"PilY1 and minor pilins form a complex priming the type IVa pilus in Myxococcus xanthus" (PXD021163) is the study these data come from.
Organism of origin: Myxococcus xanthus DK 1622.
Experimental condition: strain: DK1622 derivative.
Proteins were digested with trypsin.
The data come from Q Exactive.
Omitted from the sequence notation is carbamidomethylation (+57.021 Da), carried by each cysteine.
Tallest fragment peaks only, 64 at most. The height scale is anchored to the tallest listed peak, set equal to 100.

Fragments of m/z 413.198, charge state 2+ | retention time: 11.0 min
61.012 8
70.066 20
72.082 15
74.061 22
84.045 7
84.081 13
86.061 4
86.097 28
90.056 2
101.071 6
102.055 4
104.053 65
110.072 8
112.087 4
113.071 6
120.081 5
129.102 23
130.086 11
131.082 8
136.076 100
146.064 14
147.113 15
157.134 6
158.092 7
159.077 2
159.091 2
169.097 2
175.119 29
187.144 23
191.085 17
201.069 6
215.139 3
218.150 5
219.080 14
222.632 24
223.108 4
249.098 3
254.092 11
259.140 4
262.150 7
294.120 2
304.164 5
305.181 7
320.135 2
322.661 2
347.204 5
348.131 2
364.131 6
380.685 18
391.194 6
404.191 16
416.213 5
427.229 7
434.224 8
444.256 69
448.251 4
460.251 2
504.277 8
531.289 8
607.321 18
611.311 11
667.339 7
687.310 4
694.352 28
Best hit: MSYPATR - 99%
Modifications: none
Monoisotopic mass: 824.3851 Da
Matched intensity: 58%
Bonds covered: 5 of 6
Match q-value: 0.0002
Observed mass: 824.381 Da
Identified fragments: 136.076 (immonium Y), 444.256 (y4), 104.053 (immonium M), 175.119 (y1), 694.352 (y6), 222.632 (y4(2+)), 74.061 (immonium T), 70.066 (immonium P), 607.321 (y5), 191.085 (a2), 404.191 (p-H2O(2+)), 219.080 (b2), 427.229 (y4-NH3), 158.092 (y1-NH3), 364.131 (b3-H2O), 201.069 (b2-H2O), 347.204 (y3), 304.164 (y5(2+)), 112.087 (immonium R-NH3), 259.140 (y2-NH3), 169.097 (int(PA))